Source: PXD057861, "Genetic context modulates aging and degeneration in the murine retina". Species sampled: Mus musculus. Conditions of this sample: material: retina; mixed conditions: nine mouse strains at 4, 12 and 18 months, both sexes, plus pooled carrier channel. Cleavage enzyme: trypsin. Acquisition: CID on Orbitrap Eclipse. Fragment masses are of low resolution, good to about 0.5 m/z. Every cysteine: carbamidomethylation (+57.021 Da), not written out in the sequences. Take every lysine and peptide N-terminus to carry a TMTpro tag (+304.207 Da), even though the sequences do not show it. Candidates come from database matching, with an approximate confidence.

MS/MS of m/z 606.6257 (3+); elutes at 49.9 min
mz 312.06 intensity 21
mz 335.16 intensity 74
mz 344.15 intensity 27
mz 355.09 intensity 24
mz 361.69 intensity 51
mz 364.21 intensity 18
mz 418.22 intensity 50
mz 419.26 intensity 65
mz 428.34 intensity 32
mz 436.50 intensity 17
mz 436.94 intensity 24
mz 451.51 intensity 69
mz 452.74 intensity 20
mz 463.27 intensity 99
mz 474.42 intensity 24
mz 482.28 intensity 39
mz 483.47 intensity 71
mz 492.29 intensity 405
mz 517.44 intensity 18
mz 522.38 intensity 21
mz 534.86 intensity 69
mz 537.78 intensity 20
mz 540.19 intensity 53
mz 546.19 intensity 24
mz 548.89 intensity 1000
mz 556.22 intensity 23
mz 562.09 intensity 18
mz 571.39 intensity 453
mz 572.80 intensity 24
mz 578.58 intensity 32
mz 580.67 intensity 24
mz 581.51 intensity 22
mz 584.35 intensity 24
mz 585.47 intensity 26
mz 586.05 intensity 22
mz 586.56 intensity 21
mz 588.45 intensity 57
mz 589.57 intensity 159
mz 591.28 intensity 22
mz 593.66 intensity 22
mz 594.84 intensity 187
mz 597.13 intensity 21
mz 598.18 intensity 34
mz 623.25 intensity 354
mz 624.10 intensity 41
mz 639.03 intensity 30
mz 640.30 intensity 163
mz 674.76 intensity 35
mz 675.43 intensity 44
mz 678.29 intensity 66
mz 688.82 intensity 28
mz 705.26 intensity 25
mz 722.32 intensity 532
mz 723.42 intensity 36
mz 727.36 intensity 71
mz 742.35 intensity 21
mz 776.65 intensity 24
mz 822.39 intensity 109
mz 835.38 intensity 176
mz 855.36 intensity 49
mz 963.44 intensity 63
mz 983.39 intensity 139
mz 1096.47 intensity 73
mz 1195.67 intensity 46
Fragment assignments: y2 = 335.16, y3 = 463.27, y4 = 623.25, y5 = 722.32, y5^2 = 361.69, y6 = 835.38, y6^2 = 418.22, y7 = 963.44, y7^2 = 482.28, y8^2 = 546.19, b3 = 640.30, b4 = 727.36, b5 = 855.36, b6 = 983.39, b6^2 = 492.29, b7 = 1096.47, b7^2 = 548.89, b8 = 1195.67, b9^2 = 678.29, b10^2 = 742.35, b11^2 = 822.39, y5-NH3 = 705.26, b8-H2O^2 or y9^2 = 589.57, y4 M+1 = 624.10, y5 M+1 = 723.42
Shortlist:
- DGYSQQIVCQCR	very high
Theoretical neutral mass: 1816.8521 Da | Mass error: +1.7 ppm | Matched intensity: 68% | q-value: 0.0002 | From protein: Laminin subunit beta-2 (Lamb2, Q61292) | Protein positions: 947-958 | Species: Mus musculus | Measured neutral mass: 1816.855 Da | Stretches of unproven order: D1-Y3